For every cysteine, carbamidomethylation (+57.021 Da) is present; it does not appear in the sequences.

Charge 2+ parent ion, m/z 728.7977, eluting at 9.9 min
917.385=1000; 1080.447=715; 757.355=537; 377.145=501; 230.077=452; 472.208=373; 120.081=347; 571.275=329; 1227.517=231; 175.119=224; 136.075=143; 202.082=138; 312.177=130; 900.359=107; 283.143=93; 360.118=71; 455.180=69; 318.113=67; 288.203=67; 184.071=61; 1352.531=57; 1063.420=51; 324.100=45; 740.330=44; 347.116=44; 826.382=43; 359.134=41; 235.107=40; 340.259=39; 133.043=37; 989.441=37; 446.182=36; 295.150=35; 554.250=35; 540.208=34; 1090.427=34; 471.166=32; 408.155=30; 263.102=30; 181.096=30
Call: NDFYCWVCHR
Posterior probability: 0.99
Modifications: only the fixed ones
Theoretical neutral mass: 1455.5812 Da
Measured neutral mass: 1455.581 Da
What each peak is: 175.119 [y1] | 312.177 [y2] | 472.208 [y3] | 571.275 [y4] | 757.355 [y5] | 917.385 [y6] | 1080.447 [y7] | 1227.517 [y8] | 230.077 [b2] | 377.145 [b3] | 540.208 [b4] | 295.150 [y2-NH3] | 455.180 [y3-NH3] | 554.250 [y4-NH3] | 740.330 [y5-NH3] | 900.359 [y6-NH3] | 1063.420 [y7-NH3] | 359.134 [b3-H2O] | 360.118 [b3-NH3] | 202.082 [a2] | 235.107 [internal DF-CO] | 263.102 [internal DF] | 324.100 [internal YC] | 347.116 [internal CW] | 446.182 [internal CWV] | 471.166 [internal FYC] | 120.081 [imm(F)] | 133.043 [imm(C(cam))] | 136.075 [imm(Y)]

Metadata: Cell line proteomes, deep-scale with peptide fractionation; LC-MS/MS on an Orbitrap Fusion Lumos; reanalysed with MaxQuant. Digestion of the proteins employed trypsin. Measurements were performed with Orbitrap Fusion Lumos as the instrument.